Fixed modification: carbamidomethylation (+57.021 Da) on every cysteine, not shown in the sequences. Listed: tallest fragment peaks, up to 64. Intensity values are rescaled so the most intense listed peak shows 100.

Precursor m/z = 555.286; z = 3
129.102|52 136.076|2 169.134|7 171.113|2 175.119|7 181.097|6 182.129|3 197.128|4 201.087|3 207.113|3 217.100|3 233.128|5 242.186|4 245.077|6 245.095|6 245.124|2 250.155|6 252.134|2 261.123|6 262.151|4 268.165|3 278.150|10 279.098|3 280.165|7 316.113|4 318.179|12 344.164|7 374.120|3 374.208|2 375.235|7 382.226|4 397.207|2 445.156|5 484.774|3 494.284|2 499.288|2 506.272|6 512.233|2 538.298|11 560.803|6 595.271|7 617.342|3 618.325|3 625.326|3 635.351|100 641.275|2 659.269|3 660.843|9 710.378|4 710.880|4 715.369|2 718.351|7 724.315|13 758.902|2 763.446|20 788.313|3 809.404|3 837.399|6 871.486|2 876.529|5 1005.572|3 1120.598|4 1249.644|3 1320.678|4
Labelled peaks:
635.35  y5+
763.45  y6+
724.32  b7-CH4SO+
318.18  y5++
538.30  y4+
660.84  y11++
169.13  internal-PV-CO
175.12  y1+
344.16  b3+
280.17  b3-CH4SO+
375.24  y3+
595.27  b6-CH4SO+
245.08  internal-ED
837.40  b8-CH4SO+
181.10  b2-CH4SO+
506.27  y13+++
560.80  y9++
261.12  internal-PY
245.10  b2+
445.16  internal-AEDE
233.13  internal-PY-CO
876.53  y7+
197.13  internal-PV
1120.60  y9+
1320.68  y11+
382.23  y6++
316.11  internal-AED
262.15  y2+
710.88  y12++ 13C
710.38  y12++
242.19  internal-IK
625.33  y10++
1249.64  y10+
788.31  b7+
374.12  internal-EDE
217.10  a2+
618.33  y5-NH3+
268.17  internal-PVA
659.27  b6+
1005.57  y8+
201.09  internal-AE
617.34  y5-H2O+
512.23  internal-PVAED
758.90  y13++
136.08  immonium Y
641.28  internal-PVAEDE
397.21  internal-PVAE
171.11  internal-VA
374.21  internal-PYI
494.28  y8-H2O++
245.12  y2-NH3+
Proposed peptides: {"M(+15.99)PVAEDEIKPYISR": 0.99}

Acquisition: Sample source (organism): Homo sapiens. Experimental condition: clinical group: histologically normal; time: adult; material: gallbladder; extract: basic reversed-phase peptide fractionation; method: basic reversed-phase fractionation, LTQ Orbitrap Elite; fraction: 24. Ions fragmented via HCD.